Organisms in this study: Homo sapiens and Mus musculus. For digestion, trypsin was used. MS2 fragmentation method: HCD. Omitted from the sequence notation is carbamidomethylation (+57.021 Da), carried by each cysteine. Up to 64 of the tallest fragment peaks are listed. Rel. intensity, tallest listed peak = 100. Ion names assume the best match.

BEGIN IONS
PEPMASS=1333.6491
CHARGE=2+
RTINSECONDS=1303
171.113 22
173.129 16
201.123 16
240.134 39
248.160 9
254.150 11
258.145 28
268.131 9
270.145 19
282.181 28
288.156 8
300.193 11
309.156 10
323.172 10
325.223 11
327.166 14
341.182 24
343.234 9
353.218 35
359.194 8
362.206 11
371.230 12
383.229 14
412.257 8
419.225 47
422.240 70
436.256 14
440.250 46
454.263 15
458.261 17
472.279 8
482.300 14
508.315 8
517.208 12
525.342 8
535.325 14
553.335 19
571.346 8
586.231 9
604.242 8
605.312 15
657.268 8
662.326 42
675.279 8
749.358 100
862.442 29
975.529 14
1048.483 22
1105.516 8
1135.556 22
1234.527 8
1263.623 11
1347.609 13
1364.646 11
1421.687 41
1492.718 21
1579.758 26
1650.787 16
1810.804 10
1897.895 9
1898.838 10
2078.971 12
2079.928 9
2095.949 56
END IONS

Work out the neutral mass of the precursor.
Using (m/z − 1.00728) × 2, the mass is 2665.284 Da.

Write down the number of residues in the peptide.
Length: 26 residues.

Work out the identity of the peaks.
y2 +TK = 248.160, y3 +N = 362.206, y4 +G = 419.225, y5 +W = 605.312, y6 +G = 662.326, y7 +S = 749.358, y8 +I = 862.442, y9 +L = 975.529, y10 +C = 1135.556, y11 +Q = 1263.623, y12 +T = 1364.646, y13 +G = 1421.687, y14 +A = 1492.718, y15 +S = 1579.758, y16 +A = 1650.787, y17 +C = 1810.804, y20 +PTS = 2095.949, y20²⁺ = 1048.483, b2 +VA = 171.113, b3 +S = 258.145, b4 +I = 371.230, b5 +S = 458.261, b6 +L = 571.346, b3-H2O = 240.134, b4-H2O = 353.218, b5-H2O = 440.250, b6-H2O = 553.335, a4 = 343.234, internal-SI-CO = 173.129, internal-SI = 201.123, internal-SIS-H2O = 270.145, internal-SIS = 288.156, internal-ASIS = 359.194, internal-PTSCA = 517.208, internal-PTSCAS = 604.242

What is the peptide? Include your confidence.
{"VASISLPTSCASAGTQCLISGWGNTK": "99%"}

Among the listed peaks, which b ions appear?
b2, b3, b4, b5 and b6.

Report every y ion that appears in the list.
y2, y3, y4, y5, y6, y7, y8, y9, y10, y11, y12, y13, y14, y15, y16, y17 and y20.

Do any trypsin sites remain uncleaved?
The peptide contains none.